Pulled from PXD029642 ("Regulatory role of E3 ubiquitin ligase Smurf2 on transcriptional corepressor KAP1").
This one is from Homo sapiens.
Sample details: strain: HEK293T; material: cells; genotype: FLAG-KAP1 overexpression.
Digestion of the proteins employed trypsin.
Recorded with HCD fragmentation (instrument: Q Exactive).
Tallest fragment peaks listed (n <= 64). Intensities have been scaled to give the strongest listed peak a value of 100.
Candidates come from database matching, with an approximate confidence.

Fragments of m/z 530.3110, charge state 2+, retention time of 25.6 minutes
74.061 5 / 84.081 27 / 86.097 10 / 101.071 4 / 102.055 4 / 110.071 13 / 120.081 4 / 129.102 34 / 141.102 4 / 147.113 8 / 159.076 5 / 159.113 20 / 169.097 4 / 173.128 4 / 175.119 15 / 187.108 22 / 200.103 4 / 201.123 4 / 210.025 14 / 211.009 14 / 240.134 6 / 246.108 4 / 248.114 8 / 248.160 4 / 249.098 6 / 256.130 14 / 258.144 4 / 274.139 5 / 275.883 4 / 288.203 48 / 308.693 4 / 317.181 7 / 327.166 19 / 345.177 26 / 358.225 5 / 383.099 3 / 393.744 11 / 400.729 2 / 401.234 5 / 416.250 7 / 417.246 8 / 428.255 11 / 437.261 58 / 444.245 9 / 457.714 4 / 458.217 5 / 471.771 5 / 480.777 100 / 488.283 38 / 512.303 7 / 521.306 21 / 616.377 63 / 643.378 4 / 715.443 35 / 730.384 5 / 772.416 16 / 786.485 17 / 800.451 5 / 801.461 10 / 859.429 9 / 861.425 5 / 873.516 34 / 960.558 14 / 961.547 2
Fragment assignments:
K-NH3 immonium: 84.081
L/I immonium: 86.097
E immonium: 102.055
int(SA): 159.076
a2+: 159.113
b2-H2O+: 169.097
y1+: 175.119
b2+: 187.108
int(SAV-H2O): 240.134
int(SSA): 246.108
b3-H2O+: 256.130
int(SAV): 258.144
b3+: 274.139
y2+: 288.203
y5++: 308.693
a4+: 317.181
b4-H2O+: 327.166
b4+: 345.177
y6++: 358.225
y7++: 393.744
a5+: 416.250
y3+: 417.246
y8-H2O++: 428.255
y8++: 437.261
b5+: 444.245
y9-H2O++: 471.771
y9++: 480.777
y4+: 488.283
parent-H2O++: 521.306
y5+: 616.377
b7+: 643.378
y6+: 715.443
b8+: 772.416
y7+: 786.485
y8+: 873.516
Proposed peptides:
* VSSAVKAELR [0.99]
Molecular formula: C45H82N14O15 | Calculated mass: 1058.6084 Da | Precursor mass error: -0.9 ppm | Matched intensity: 76% | Backbone bonds with an ion: 9 of 9 | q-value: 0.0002 | Species: Homo sapiens | Residues whose order the peaks leave open: none